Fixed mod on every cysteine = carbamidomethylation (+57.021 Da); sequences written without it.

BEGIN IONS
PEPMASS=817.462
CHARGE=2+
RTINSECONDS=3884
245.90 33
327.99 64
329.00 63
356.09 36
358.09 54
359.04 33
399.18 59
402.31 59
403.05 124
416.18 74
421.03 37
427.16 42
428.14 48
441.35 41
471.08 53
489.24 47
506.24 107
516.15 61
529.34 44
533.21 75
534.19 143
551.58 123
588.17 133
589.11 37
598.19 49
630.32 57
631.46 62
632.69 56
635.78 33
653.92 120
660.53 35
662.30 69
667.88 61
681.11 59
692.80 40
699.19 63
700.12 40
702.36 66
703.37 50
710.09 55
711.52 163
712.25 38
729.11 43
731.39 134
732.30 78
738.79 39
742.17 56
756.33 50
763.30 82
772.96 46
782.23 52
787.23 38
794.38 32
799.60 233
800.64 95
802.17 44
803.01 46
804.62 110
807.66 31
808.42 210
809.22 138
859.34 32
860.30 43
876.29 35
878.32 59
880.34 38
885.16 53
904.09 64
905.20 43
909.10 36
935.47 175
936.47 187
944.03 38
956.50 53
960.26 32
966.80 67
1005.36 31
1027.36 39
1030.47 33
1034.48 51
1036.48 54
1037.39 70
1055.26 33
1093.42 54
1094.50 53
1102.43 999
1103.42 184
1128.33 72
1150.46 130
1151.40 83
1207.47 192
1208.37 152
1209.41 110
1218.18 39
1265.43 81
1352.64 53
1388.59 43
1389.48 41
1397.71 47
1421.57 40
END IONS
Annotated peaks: y4 (416.18), y5 (529.34), y6 (630.32), y7 (731.39), y9 (935.47), y10 (1036.48), y11 (1093.42), y12 (1150.46), y13 (1207.47), y14++ (653.92), y15 (1421.57), y15++ (711.52), b3 (327.99), b4 (427.16), b7 (598.19), b8 (699.19), b9 (756.33), b15 (1388.59), parent-H2O++ (808.42), y7 iso1 (732.30), y12 iso1 (1151.40), y13 iso1 (1208.37), b15 iso1 (1389.48)
Peptide call: VIDVGGGTGFTTLGIVK - secure, 99%
PTMs: none | Formula: C74H124N18O23 | Theoretical neutral mass: 1632.9087 Da | Intensity explained: 27% | Backbone bonds with an ion: 13 of 16 | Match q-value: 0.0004 | Precursor neutral mass: 1632.909 Da

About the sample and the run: Untargeted LC-MS runs of samples labelled Opuntia (prickly pear cactus), in two groups coded E and EndoR that were acquired on different occasions. The protein sample was treated with trypsin for digestion. Peptides were fragmented with CID. Fragments were measured at unit resolution, so match them within 0.5 m/z.